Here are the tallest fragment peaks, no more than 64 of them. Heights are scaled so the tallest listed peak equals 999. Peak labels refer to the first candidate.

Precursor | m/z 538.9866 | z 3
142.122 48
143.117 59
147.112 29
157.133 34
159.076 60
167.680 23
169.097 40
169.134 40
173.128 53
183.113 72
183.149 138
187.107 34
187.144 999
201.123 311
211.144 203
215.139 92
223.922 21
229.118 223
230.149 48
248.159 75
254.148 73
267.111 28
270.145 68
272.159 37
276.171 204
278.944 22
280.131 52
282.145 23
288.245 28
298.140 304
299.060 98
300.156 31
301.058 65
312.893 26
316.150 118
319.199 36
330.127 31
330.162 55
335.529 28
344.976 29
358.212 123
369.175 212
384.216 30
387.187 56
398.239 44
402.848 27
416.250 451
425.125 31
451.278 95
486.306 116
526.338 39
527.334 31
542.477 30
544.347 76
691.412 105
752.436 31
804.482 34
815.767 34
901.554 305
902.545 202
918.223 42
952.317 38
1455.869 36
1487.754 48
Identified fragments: 147.112 = y1 +K, 248.159 = y2 +T, 319.199 = y3 +A, 416.250 = y4 +P, 544.347 = y5 +K, 691.412 = y6 +F, 804.482 = y7 +L, 901.554 = y8 +P, 451.278 = y8²⁺, 215.139 = b2 +TI, 330.162 = b3 +D, 230.149 = y2-H2O, 398.239 = y4-H2O, 526.338 = y5-H2O, 187.144 = a2, 159.076 = int(SA), 169.097 = int(PA), 173.128 = int(LS-CO), 183.113 = int(LS-H2O), 183.149 = int(LP-CO), 201.123 = int(LS), 211.144 = int(LP), 229.118 = int(ID), 254.148 = int(LSA-H2O), 270.145 = int(PAT), 272.159 = int(LSA), 276.171 = int(FK), 298.140 = int(DLS-H2O), 316.150 = int(DLS), 358.212 = int(PLF), 387.187 = int(DLSA), 486.306 = int(PLFK)
Assignment: TIDLSALPLFKPATK
How sure: 0.99
Alternatives: none in contention
Modified residues: none
Matched intensity: 76%
Protein match: Eukaryotic translation initiation factor 3 subunit J (HCR1, A0A175WCU8)
Neutral mass: 1613.938 Da
Order not shown by the fragments: T1-I2, L4-L7

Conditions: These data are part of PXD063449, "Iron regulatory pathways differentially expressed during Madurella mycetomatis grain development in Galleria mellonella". The analysed material came from Madurella mycetomatis. Recorded for this sample: strain: MM55; material: mycelia; treatment: iron limitation; time: 7 days; medium: iron-deplete yeast nitrogen base with glucose and glutamine, pH 6.5; extract: SDS lysate, FASP tryptic digest. The digest was prepared with trypsin. The fragmentation method was HCD, and the measurements were made on Q Exactive.